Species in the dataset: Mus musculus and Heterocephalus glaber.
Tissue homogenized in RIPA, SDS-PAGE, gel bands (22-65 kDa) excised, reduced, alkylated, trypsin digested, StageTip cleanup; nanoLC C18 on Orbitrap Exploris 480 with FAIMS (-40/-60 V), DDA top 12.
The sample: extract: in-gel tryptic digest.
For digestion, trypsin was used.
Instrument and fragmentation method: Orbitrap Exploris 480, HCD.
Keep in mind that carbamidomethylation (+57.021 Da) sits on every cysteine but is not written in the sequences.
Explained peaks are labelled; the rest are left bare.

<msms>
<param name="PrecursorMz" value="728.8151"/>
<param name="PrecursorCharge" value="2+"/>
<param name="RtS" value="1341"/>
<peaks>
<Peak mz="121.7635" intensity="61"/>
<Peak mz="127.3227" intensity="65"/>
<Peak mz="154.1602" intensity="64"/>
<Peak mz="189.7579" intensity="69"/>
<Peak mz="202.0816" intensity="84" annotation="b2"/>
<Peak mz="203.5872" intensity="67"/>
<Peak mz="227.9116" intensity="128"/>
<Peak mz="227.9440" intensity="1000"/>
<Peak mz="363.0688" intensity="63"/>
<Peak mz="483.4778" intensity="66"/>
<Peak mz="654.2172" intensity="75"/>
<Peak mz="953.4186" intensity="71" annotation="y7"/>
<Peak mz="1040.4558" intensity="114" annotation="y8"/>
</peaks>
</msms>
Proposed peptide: NSSQSEEDYIER
Assignment confidence: very likely, 90%
Other possibilities: none
PTMs: none
Share of listed intensity explained: 14%
Bonds covered: 3 of 11
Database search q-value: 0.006
Residues the ladder does not order: N1-S2, S3-Q4, E6-R12